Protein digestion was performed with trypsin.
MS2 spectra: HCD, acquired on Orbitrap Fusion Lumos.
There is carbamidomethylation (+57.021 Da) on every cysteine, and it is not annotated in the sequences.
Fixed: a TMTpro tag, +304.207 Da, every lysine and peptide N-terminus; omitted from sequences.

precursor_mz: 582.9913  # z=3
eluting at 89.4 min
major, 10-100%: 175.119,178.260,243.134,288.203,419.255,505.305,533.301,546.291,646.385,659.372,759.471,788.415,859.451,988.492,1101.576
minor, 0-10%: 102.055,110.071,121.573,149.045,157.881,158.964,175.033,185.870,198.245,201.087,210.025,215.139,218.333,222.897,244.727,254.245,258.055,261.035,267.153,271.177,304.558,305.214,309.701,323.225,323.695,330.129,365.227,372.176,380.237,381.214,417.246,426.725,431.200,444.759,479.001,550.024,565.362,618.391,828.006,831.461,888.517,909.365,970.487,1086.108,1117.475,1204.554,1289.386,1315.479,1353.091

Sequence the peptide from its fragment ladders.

Converting the precursor at m/z 582.9913 (3+) to neutral mass gives 1745.952 Da.

The y ions, taken from the C-terminus, build up from water plus a proton (19.018):
y1 175.119: +156.101 = R
y2 288.203: +113.084 = L/I
y3 417.246: +129.043 = E
y4 546.291: +129.045 = E
y5 659.372: +113.081 = L/I
y6 788.415: +129.043 = E
y7 859.451: +71.036 = A
y8 988.492: +129.041 = perhaps E
y9 1101.576: +113.084 = L/I
What is left from the last y ion to MH+: 645.38 = an unresolved gap

b series from the N-terminal end, starting value H+ (1.007):
b1 419.255: +418.248 = N with the terminal +304.21
b2 533.301: +114.046 = N
b3 646.385: +113.084 = L/I
b4 759.471: +113.086 = L/I
b5 888.517: +129.046 = perhaps E

So far the sequence reads NNLL[gap 129.046]AELEELR, with masses in place of the unread parts. Any L could be I.

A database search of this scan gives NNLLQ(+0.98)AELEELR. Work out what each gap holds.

Q(+0.98) accounts for the 129.046 gap (calc. 129.043).
The whole peptide comes to 1745.948 Da, against 1745.952 measured.

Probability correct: 99%
Peaks accounted for: {"533.301": "b2", "646.385": "b3", "988.492": "y8", "859.451": "y7", "659.372": "y5", "788.415": "y6", "288.203": "y2", "546.291": "y4", "419.255": "b1", "243.134": "internal LQ(+0.98)", "1101.576": "y9", "175.119": "y1", "759.471": "b4", "505.305": "a2", "417.246": "y3", "970.487": "y8-H2O", "618.391": "a3", "305.214": "intact tag", "201.087": "internal Q(+0.98)A", "372.176": "internal ELE", "102.055": "immonium E", "330.129": "internal Q(+0.98)AE", "888.517": "b5", "215.139": "internal LQ(+0.98)-CO", "271.177": "y2-NH3"}